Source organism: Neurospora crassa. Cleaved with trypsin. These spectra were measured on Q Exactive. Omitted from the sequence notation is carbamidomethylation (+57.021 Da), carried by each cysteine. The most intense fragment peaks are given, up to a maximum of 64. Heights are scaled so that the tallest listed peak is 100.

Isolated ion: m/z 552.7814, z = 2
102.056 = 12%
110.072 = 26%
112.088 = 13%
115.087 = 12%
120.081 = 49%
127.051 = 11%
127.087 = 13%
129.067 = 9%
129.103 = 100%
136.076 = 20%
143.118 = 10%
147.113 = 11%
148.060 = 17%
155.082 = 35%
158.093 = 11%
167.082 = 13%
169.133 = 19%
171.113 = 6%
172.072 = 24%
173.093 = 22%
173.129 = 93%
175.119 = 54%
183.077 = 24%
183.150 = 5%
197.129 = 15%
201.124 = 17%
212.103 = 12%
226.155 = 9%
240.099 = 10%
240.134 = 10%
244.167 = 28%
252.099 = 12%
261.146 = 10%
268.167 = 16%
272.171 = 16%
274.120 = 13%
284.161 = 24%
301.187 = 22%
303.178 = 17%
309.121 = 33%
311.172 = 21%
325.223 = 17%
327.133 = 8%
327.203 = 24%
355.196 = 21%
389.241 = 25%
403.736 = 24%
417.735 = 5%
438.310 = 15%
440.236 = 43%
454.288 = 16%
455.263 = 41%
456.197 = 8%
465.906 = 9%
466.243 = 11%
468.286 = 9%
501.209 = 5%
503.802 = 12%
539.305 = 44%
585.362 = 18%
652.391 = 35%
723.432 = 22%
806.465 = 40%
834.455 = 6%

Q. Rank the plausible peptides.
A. SIT[Phospho]ALVHGAR
Reliability: almost certain, 99%
Other possibilities: -

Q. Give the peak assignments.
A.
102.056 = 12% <none>
110.072 = 26% <immonium H>
112.088 = 13% <immonium R-NH3>
115.087 = 12% <none>
120.081 = 49% <none>
127.051 = 11% <none>
127.087 = 13% <none>
129.067 = 9% <none>
129.103 = 100% <none>
136.076 = 20% <none>
143.118 = 10% <none>
147.113 = 11% <none>
148.060 = 17% <none>
155.082 = 35% <none>
158.093 = 11% <y1-NH3>
167.082 = 13% <none>
169.133 = 19% <none>
171.113 = 6% <none>
172.072 = 24% <none>
173.093 = 22% <none>
173.129 = 93% <a2>
175.119 = 54% <y1>
183.077 = 24% <none>
183.150 = 5% <none>
197.129 = 15% <none>
201.124 = 17% <b2>
212.103 = 12% <none>
226.155 = 9% <none>
240.099 = 10% <none>
240.134 = 10% <none>
244.167 = 28% <none>
252.099 = 12% <none>
261.146 = 10% <none>
268.167 = 16% <none>
272.171 = 16% <none>
274.120 = 13% <none>
284.161 = 24% <b3-H3PO4>
301.187 = 22% <none>
303.178 = 17% <y3>
309.121 = 33% <none>
311.172 = 21% <none>
325.223 = 17% <none>
327.133 = 8% <none>
327.203 = 24% <none>
355.196 = 21% <b4-H3PO4>
389.241 = 25% <none>
403.736 = 24% <y8-H3PO4²⁺>
417.735 = 5% <none>
438.310 = 15% <none>
440.236 = 43% <y4>
454.288 = 16% <none>
455.263 = 41% <none>
456.197 = 8% <none>
465.906 = 9% <none>
466.243 = 11% <none>
468.286 = 9% <b5-H3PO4>
501.209 = 5% <none>
503.802 = 12% <none>
539.305 = 44% <y5>
585.362 = 18% <none>
652.391 = 35% <y6>
723.432 = 22% <y7>
806.465 = 40% <y8-H3PO4>
834.455 = 6% <none>